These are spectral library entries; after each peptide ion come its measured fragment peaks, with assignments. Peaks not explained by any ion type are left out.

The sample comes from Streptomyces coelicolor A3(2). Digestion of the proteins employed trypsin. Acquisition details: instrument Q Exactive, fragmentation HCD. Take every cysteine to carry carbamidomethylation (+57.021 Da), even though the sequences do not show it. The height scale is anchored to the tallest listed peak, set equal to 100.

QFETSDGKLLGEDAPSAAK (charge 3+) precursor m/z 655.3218
101.071 4 a1
102.055 17 imm. E
120.080 47 imm. F
129.101 100 y1-H2O
130.085 8 y1-NH3
147.112 13 y1
218.148 10 y2
238.116 10 APS-H2O internal
248.136 16 a2
256.127 12 APS internal
258.122 14 b2-H2O
259.105 11 b2-NH3
289.185 7 y3
327.164 8 APSA internal
376.218 4 y4
387.162 4 b3-H2O
473.268 35 y5
494.736 7 b9-H2O²⁺
544.304 20 y6
659.327 10 y7
690.274 6 b6-H2O
845.394 30 y9
958.478 20 y10
1071.553 11 y11
ID confidence: 0.99